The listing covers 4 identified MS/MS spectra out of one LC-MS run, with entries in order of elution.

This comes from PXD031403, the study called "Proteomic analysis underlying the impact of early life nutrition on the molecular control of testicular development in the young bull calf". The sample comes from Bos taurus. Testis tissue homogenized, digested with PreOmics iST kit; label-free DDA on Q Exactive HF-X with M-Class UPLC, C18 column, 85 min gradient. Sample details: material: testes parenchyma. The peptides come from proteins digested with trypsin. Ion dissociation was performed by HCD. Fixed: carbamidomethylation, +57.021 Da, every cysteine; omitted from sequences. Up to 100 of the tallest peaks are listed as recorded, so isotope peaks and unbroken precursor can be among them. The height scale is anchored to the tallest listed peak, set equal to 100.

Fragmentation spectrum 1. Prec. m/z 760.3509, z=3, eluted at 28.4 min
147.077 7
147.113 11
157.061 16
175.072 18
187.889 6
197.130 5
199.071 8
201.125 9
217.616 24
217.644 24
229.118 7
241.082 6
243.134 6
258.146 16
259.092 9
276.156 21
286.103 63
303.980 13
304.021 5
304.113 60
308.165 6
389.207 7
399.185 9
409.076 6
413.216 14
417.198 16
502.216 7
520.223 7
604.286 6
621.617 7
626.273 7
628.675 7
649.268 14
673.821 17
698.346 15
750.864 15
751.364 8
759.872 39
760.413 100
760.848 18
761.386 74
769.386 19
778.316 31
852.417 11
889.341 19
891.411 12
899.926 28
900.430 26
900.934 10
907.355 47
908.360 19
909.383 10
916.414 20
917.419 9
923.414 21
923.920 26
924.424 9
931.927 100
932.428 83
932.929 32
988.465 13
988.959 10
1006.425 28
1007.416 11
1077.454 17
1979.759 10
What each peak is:
ion	m/z
y1 +K	147.113
y2 +E	276.156
y3 +H	413.216
y6 +GEV	698.346
y7 +A	769.386
y8 +M[Oxidation]	916.414
y16²⁺	931.927
y17²⁺ +L	988.465
b2 +SS	175.072
b3 +E	304.113
b4 +L	417.198
y2-H2O	258.146
y8-CH4SO	852.417
y16-CH4SO²⁺	899.926
y16-NH3²⁺	923.414
b2-H2O	157.061
b3-H2O	286.103
b4-H2O	399.185
a2	147.077
int EV-CO	201.125
int EV	229.118
int EL	243.134
y16-CH4SO²⁺ iso1	900.430
y16-CH4SO²⁺ iso2	900.934
y8 iso1	917.419
y16-NH3²⁺ iso1	923.920
y16-NH3²⁺ iso2	924.424
y16²⁺ iso1	932.428
y16²⁺ iso2	932.929
y17²⁺ iso1	988.959
Ranked matches:
1. SSELPENHNQNIM[Oxidation]AGEVHEK (90%)

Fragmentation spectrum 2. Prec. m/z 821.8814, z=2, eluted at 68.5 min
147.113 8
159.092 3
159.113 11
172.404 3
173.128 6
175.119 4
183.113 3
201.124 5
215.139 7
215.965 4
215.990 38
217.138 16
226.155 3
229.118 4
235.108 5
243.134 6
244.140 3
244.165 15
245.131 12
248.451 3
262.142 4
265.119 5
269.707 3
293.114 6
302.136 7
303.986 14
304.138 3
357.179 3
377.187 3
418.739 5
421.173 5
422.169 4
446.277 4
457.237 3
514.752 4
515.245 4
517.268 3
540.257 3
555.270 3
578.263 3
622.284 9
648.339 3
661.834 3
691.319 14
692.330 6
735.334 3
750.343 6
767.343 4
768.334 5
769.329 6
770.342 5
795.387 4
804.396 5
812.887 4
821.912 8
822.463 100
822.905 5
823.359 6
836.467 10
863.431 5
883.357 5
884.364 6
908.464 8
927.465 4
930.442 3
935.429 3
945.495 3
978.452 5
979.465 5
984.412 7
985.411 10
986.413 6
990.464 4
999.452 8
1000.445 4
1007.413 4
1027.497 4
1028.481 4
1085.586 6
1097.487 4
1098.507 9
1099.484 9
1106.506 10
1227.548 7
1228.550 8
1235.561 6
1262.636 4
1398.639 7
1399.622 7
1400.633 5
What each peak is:
ion	m/z
y1 +K	147.113
y2 +D	262.142
y3 +C	422.169
y5 +SL	622.284
y6 +Q	750.343
y7 +L	863.431
y8 +D	978.452
y9 +Q	1106.506
y10 +E	1235.561
y11 +Y	1398.639
b2 +ML	245.131
a2	217.138
precursor-H2O²⁺	812.887
Ranked matches:
1. MLYEQDLQSLCDK (90%)

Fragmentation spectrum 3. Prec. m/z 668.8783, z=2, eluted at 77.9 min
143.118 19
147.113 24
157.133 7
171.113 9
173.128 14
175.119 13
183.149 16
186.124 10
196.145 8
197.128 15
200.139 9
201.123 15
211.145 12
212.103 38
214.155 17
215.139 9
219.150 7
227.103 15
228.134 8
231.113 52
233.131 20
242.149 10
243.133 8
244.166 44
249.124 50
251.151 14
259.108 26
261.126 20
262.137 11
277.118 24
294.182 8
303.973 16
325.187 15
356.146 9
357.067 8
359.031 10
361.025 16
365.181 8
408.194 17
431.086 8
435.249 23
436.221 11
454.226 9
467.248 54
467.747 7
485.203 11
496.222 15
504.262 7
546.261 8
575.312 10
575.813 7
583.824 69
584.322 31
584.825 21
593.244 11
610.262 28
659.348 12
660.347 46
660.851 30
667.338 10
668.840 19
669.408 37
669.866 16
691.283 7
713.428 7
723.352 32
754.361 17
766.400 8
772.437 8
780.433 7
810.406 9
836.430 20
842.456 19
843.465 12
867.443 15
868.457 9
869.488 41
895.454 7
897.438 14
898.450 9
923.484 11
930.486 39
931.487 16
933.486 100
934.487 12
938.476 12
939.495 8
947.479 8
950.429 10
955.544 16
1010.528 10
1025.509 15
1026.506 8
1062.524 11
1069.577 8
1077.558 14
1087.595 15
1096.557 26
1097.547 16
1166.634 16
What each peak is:
ion	m/z
y1 +K	147.113
y2 +P	244.166
y6	713.428
y7 +E	842.456
y8 +L	955.544
y9 +N	1069.577
y10 +P	1166.634
y10²⁺	583.824
b2 +AV	171.113
y10-NH3²⁺	575.312
b4-NH3	365.181
a2	143.118
y10-NH3²⁺ iso1	575.813
y10²⁺ iso1	584.322
y10²⁺ iso2	584.825
y7 iso1	843.465
Ranked matches:
1. AVPNLEELNIPK (99%)
Likely interfering peptide: QLASALSYLEDK (2+), giving b2 242.149, y2 262.137, y4 504.262, y6 754.361, y7 867.443, y8 938.476, y9 1025.509, y10 1096.557

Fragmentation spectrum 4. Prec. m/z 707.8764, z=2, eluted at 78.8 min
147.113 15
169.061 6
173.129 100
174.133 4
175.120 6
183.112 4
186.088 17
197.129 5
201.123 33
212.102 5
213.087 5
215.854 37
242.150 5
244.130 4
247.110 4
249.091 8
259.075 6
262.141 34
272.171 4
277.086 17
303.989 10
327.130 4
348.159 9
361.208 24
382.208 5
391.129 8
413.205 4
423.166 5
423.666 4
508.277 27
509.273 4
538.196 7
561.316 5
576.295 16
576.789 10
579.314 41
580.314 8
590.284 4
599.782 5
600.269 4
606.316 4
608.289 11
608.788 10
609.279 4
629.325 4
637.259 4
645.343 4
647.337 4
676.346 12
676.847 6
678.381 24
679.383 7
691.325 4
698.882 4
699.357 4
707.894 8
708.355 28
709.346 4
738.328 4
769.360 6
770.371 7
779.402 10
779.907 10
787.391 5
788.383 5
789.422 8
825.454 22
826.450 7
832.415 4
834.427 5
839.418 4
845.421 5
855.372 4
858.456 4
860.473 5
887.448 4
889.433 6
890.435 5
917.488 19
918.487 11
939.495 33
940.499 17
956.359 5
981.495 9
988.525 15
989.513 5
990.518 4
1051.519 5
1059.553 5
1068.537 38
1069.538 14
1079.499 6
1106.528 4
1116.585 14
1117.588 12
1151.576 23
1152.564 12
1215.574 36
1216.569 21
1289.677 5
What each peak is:
ion	m/z
y1 +R	175.120
y4 +TVW	561.316
y5 +D	676.346
y6 +L	789.422
y7 +A	860.473
y8 +G	917.488
y9 +A	988.525
y10 +A	1059.553
y11 +G	1116.585
b2 +GQ	186.088
b2-NH3	169.061
precursor-NH3²⁺	699.357
y8 iso1	918.487
y11 iso1	1117.588
Ranked matches:
1. GQLGAAGALDTVWR (90%)
Likely interfering peptide: TVM[Oxidation]ENFVAFVDK (2+), giving y1 147.113, b2 201.123, y2 262.141, b3 348.159, y3 361.208, y4 508.277, y5 579.314, y6 678.381, y7 825.454, y8 939.495, y9 1068.537, y10 1215.574